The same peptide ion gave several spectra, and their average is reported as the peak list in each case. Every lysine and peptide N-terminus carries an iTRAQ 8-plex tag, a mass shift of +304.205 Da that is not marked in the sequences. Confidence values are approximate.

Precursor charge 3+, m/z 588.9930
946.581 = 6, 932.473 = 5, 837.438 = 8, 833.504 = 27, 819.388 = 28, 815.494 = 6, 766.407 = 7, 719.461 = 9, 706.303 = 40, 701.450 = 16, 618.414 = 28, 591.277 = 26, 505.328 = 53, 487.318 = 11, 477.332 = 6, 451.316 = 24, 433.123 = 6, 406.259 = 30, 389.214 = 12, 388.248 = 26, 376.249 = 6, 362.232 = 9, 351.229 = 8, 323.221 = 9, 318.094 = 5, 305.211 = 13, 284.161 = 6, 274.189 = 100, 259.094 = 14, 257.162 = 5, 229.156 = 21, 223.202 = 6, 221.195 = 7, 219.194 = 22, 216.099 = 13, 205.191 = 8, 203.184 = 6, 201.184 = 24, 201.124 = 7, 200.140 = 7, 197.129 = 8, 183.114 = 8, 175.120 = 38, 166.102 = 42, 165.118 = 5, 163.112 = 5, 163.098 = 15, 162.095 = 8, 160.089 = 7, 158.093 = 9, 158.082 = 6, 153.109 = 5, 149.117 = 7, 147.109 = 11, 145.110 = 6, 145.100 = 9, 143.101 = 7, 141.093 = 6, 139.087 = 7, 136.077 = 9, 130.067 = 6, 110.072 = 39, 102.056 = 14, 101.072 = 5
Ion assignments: y1 +R (175.120) | y2 +V (274.189) | y3 +D (389.214) | y5 +SD (591.277) | y6 +D (706.303) | y7 +L (819.388) | y8 +L (932.473) | b1 +T (406.259) | b2 +V (505.328) | b3 +L (618.414) | b4 +T (719.461) | b5 +N (833.504) | b6 +L (946.581) | y1-NH3 (158.093) | y2-NH3 (257.162) | b2-H2O (487.318) | b4-H2O (701.450) | b5-H2O (815.494) | a2 (477.332) | internal TN (216.099) | internal DSD (318.094) | internal DSDD (433.123) | cleaved tag (305.211)
Possible sequences: {"TVLTNLLDSDDVR": "99%"}
Formula: C68[13C]7H129N20[15N]O27 | Explained intensity: 52% | Source protein: 3-phosphoshikimate 1-carboxyvinyltransferase (aroA, P0A6D3) | Protein positions: 39-51 | Species: Escherichia coli | Residues the ladder does not order: S9-D10

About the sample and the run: Derived from Escherichia coli. These are HCD spectra.